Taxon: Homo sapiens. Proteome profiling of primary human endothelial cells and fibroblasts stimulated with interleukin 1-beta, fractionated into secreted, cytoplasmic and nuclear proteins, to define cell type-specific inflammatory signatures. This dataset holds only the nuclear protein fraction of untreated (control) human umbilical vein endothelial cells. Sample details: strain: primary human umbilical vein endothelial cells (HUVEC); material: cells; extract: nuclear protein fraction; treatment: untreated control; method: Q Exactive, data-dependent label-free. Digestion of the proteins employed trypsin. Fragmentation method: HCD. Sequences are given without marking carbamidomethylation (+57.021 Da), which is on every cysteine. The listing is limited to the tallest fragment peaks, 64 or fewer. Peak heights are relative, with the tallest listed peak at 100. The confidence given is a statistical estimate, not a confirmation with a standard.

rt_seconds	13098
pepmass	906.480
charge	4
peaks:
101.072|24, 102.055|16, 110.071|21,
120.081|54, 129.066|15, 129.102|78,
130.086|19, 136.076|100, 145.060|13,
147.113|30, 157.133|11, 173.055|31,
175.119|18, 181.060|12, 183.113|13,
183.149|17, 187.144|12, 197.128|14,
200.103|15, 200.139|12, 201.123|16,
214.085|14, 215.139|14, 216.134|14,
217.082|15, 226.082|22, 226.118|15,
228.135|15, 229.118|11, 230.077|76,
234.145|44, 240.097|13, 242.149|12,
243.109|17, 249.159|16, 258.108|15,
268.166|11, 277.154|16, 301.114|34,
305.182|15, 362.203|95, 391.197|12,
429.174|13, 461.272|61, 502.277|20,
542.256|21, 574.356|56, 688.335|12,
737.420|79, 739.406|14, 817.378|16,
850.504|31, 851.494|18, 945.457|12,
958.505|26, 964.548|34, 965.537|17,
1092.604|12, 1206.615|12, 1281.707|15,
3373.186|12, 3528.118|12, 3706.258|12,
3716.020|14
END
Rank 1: DGGAQLLFRPLLNKYEQETLENQNLYLVGASK selected as M+1
Chance of being right: 85%
Formula: C162H257N43O51; Theoretical neutral mass: 3620.8839 Da; Matched intensity: 76%; Backbone bonds with an ion: 16 of 31; Protein's organism: Homo sapiens; Observed mass: 3621.891 Da (M+1 peak); Order taken from the database: D1-G2, L7-R9, P10-N22
Assignments: 147.113 y1, 234.145 y2, 305.182 y3, 362.203 y4, 461.272 y5, 574.356 y6, 737.420 y7, 850.504 y8, 964.548 y9, 1092.604 y10, 173.055 b2, 230.077 b3, 301.114 b4, 429.174 b5, 542.256 b6, 958.505 b9, 129.102 y1-H2O, 130.086 y1-NH3, 216.134 y2-H2O, 145.060 a2, 129.066 internal GA, 187.144 internal TL-CO, 197.128 internal TL-H2O, 200.103 internal AQ, 200.139 internal LN-CO, 215.139 internal TL, 228.135 internal LN, 240.097 internal EQ-H2O, 242.149 internal QL, 243.109 internal NQ, 249.159 internal LY-CO, 258.108 internal EQ, 277.154 internal LY, 391.197 internal NLY, 101.072 Q immonium, 102.055 E immonium, 120.081 F immonium, 136.076 Y immonium